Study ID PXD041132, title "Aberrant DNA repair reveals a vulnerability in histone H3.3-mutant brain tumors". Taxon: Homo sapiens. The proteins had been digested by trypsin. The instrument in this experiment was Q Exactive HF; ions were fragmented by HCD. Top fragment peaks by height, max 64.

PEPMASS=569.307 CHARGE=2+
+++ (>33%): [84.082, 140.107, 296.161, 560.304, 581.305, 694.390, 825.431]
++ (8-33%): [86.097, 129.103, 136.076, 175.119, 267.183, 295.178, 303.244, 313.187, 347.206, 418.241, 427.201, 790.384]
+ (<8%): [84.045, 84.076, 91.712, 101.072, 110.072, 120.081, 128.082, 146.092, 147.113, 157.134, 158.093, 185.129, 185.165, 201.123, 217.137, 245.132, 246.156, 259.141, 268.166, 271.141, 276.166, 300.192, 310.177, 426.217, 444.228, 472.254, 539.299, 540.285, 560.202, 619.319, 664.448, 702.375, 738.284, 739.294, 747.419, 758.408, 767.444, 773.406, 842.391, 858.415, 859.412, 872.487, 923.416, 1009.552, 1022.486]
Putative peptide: QK(prop)MLYAATR 90%
Molecular formula: C50H84N14O14S
Intensity explained: 66%
Backbone bonds with an ion: 8 of 8
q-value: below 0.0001
Source protein: Twinfilin-1 (TWF1, Q12792)
Protein positions: 97-105
Organism: Homo sapiens
Interpreted peaks:
- imm(Q-17), 84.045
- imm(L/I), 86.097
- a1, 101.072
- imm(Y), 136.076
- y1-17, 158.093
- y1, 175.119
- ML-28 internal, 217.137
- ML internal, 245.132
- y2-17, 259.141
- y2, 276.166
- b2-18, 295.178
- b2-17, 296.161
- b2, 313.187
- y3, 347.206
- y4, 418.241
- b3-18, 426.217
- b3-17, 427.201
- b3, 444.228
- b4-18, 539.299
- b4-17, 540.285
- precursor-18^2, 560.304
- y5, 581.305
- y6, 694.390
- b6-18, 773.406
- y7, 825.431
- y8, 1009.552